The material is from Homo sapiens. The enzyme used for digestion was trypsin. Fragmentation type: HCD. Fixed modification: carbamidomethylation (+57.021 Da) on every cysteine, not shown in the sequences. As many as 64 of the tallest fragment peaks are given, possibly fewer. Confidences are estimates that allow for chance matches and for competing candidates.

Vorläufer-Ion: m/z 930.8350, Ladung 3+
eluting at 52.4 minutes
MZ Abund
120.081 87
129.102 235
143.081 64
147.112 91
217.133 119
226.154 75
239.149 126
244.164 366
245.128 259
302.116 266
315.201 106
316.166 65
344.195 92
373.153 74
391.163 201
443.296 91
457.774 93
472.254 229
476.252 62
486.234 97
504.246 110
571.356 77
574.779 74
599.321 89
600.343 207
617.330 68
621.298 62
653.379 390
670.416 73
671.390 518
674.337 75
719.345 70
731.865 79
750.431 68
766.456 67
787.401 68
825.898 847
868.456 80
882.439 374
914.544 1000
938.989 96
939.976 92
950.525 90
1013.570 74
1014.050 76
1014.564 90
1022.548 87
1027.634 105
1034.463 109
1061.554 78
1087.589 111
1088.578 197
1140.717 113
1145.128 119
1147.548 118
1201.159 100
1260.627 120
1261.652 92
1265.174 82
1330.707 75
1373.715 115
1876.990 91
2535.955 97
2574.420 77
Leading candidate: TSMALLFEHRYSVDLLPFVQKAPK, near certain
Chemical formula: C130H204N32O34S
Calculated monoisotopic mass: 2789.4938 Da
Precursor error: -3.8 ppm
Explained intensity: 66%
Bond coverage: 13 of 23
Protein: Lactosylceramide alpha-2,3-sialyltransferase (ST3GAL5, Q9UNP4)
Species: Homo sapiens
Order not shown by the fragments: T1-A4, E8-D14, P17-F18
Fragment ions: {"120.081": "Imm-F", "129.102": "y1-H2O", "147.112": "y1", "217.133": "int PF-CO", "226.154": "y2-H2O", "244.164": "y2", "245.128": "int PF", "302.116": "b3-H2O", "315.201": "y3", "316.166": "int MAL", "344.195": "int PFV", "373.153": "b4-H2O", "391.163": "b4", "443.296": "y4", "457.774": "y8 2+", "472.254": "int PFVQ", "476.252": "a5", "486.234": "b5-H2O", "504.246": "b5", "571.356": "y5", "599.321": "b6-H2O", "617.330": "b6", "670.416": "y6", "671.390": "int PFVQKA", "825.898": "b14 2+", "882.439": "b15 2+", "914.544": "y8", "938.989": "b16 2+", "1014.050": "y17 2+", "1027.634": "y9", "1087.589": "y18 2+", "1140.717": "y10", "1265.174": "b22-H2O 2+"}